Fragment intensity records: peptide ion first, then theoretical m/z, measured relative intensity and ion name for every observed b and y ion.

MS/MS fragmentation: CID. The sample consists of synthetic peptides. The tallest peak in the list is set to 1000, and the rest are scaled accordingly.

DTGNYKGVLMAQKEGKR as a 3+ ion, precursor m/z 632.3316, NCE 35
(217.082, 42) = b2; (303.214, 83) = y2; (309.190, 62) = y5^2; (360.235, 188) = y3; (368.667, 42) = b7^2
(373.219, 42) = y6^2; (388.146, 42) = b4; (408.738, 125) = y7^2; (418.201, 42) = b8^2; (474.743, 146) = b9^2
(489.278, 375) = y4; (530.800, 229) = y9^2; (540.263, 62) = b10^2; (551.210, 208) = b5; (575.782, 167) = b11^2
(580.334, 146) = y10^2; (608.845, 604) = y11^2; (617.373, 1000) = y5; (672.893, 312) = y12^2; (679.305, 42) = b6
(703.858, 42) = b13^2; (736.326, 62) = b7; (745.432, 271) = y6; (754.424, 479) = y13^2; (768.380, 188) = b14^2
(796.891, 104) = b15^2; (811.446, 188) = y14^2; (816.469, 250) = y7; (835.394, 146) = b8; (839.956, 875) = y15^2
(860.938, 583) = b16^2; (890.480, 62) = y16^2; (947.509, 104) = y8; (948.479, 188) = b9; (1060.593, 42) = y9
(1079.519, 62) = b10; (1150.556, 42) = b11; (1278.615, 42) = b12

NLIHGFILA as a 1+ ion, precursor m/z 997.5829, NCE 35
(316.223, 10) = y3; (341.218, 20) = b3; (478.277, 60) = b4; (535.299, 70) = b5; (657.372, 190) = y6
(682.367, 1000) = b6; (770.456, 60) = y7; (795.451, 790) = b7; (883.540, 30) = y8; (908.535, 800) = b8

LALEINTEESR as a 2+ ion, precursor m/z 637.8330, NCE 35
(185.128, 40) = b2; (262.151, 90) = y2; (298.213, 120) = b3; (391.194, 130) = y3; (424.709, 20) = y7^2
(427.255, 390) = b4; (489.230, 10) = y8^2; (520.236, 160) = y4; (540.339, 290) = b5; (545.772, 880) = y9^2
(581.291, 70) = y10^2; (621.284, 220) = y5; (654.382, 80) = b6; (735.327, 1000) = y6; (755.430, 60) = b7
(848.411, 900) = y7; (884.472, 60) = b8; (977.453, 560) = y8; (1013.515, 70) = b9; (1090.537, 280) = y9
(1100.547, 20) = b10; (1161.575, 40) = y10

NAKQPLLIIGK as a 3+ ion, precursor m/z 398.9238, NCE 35
(204.134, 40) = y2; (215.655, 70) = y4^2; (221.624, 10) = b4^2; (270.150, 70) = b5^2; (272.197, 90) = y5^2
(314.182, 40) = b3; (317.218, 190) = y3; (326.692, 500) = b6^2; (377.265, 110) = y7^2; (383.235, 330) = b7^2
(430.302, 510) = y4; (439.777, 110) = b8^2; (442.241, 100) = b4; (496.319, 50) = b9^2; (524.829, 90) = b10^2
(539.294, 80) = b5; (540.861, 30) = y10^2; (543.386, 1000) = y5; (652.378, 110) = b6; (656.471, 10) = y6
(753.523, 30) = y7; (765.462, 50) = b7

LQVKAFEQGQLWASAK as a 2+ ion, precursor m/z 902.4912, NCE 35
(305.182, 70) = y3; (341.218, 130) = b3; (376.219, 110) = y4; (430.735, 20) = y8^2; (469.313, 30) = b4
(472.764, 20) = b8^2; (540.350, 190) = b5; (559.285, 20) = y10^2; (562.298, 210) = y5; (565.304, 30) = b10^2
(632.820, 20) = y11^2; (668.338, 20) = y12^2; (675.382, 160) = y6; (687.419, 170) = b6; (714.885, 30) = b12^2
(732.386, 510) = y13^2; (750.404, 40) = b13^2; (781.920, 640) = y14^2; (793.920, 20) = b14^2; (803.441, 100) = y7
(816.461, 270) = b7; (829.438, 50) = b15^2; (845.949, 70) = y15^2; (860.462, 490) = y8; (944.520, 140) = b8
(988.521, 480) = y9; (1001.541, 70) = b9; (1117.564, 530) = y10; (1129.600, 120) = b10; (1242.684, 270) = b11
(1264.632, 820) = y11; (1335.669, 1000) = y12; (1428.763, 210) = b12; (1463.764, 230) = y13; (1499.801, 200) = b13
(1562.833, 120) = y14; (1586.833, 50) = b14; (1657.870, 50) = b15

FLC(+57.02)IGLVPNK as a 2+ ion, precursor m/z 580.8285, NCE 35
(261.156, 150) = y2; (358.208, 1000) = y3; (421.190, 340) = b3; (457.277, 330) = y4; (534.274, 150) = b4
(570.361, 110) = y5; (591.296, 40) = b5; (627.382, 590) = y6; (704.380, 280) = b6; (740.466, 310) = y7
(803.448, 830) = b7; (900.501, 540) = b8; (1013.581, 10) = y9; (1014.544, 30) = b9

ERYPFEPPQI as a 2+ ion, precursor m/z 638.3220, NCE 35
(286.151, 20) = b2; (357.213, 40) = y3; (449.214, 30) = b3; (454.266, 1000) = y4; (508.745, 20) = b8^2
(572.775, 280) = b9^2; (583.309, 40) = y5; (693.336, 60) = b5; (822.378, 770) = b6; (827.430, 30) = y7
(919.431, 20) = b7; (990.493, 40) = y8

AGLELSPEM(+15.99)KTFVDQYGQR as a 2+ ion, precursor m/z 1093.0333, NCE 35
(360.199, 77) = y3; (523.262, 154) = y4; (571.309, 77) = b6; (651.321, 1000) = y5; (694.835, 77) = y11^2
(766.348, 385) = y6; (797.404, 154) = b8; (807.883, 308) = y13^2; (851.399, 308) = y14^2; (865.416, 308) = y7
(907.941, 461) = y15^2; (913.438, 154) = b16^2; (941.948, 231) = b17^2; (972.462, 154) = y16^2; (1005.977, 77) = b18^2
(1012.485, 461) = y8; (1029.004, 692) = y17^2; (1057.515, 385) = y18^2; (1113.532, 539) = y9; (1173.582, 77) = b11
(1241.627, 231) = y10; (1320.650, 154) = b12; (1388.663, 154) = y11; (1419.719, 154) = b13; (1517.705, 77) = y12
(1534.746, 539) = b14; (1614.758, 692) = y13; (1701.790, 154) = y14